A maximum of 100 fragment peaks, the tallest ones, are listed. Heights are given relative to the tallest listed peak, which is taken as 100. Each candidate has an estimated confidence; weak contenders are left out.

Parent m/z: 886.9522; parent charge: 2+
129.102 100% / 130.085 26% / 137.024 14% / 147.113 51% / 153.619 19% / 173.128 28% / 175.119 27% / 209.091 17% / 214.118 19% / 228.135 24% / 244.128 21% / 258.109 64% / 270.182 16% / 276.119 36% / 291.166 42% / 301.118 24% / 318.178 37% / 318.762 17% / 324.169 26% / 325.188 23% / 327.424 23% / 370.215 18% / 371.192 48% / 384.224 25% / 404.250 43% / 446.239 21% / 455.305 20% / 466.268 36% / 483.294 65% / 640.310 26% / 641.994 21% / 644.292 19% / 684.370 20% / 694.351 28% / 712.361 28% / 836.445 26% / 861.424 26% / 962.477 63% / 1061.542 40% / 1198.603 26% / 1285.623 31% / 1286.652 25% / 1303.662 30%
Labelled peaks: y1 at 147.113, y3 at 318.178, y4 at 446.239, y8 at 861.424, y9 at 962.477, y10 at 1061.542, y11 at 1198.603, y12 at 1285.623, b3 at 276.119, b7 at 712.361, y1-H2O at 129.102, y1-NH3 at 130.085, y2-NH3 at 244.128, b3-H2O at 258.109, b4-H2O at 371.192, b7-H2O at 694.351, a7 at 684.370, int QV at 228.135, int VSH at 324.169
Proposed peptide: TSSIVSHVTGMQVQGNK 0.99
Monoisotopic mass: 1771.8887 Da
Backbone bonds with an ion: 9 of 16
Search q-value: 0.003
Observed mass: 1771.890 Da
Residues the ladder does not order: T1-S3, I4-V5, G10-V13, G15-N16

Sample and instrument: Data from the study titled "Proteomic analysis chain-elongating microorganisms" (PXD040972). Sample conditions: organism: Clostridium kluyveri-dominated enrichment culture; material: cell pellet; medium: mineral medium. The digestion used trypsin. Instrument: Q Exactive, HCD.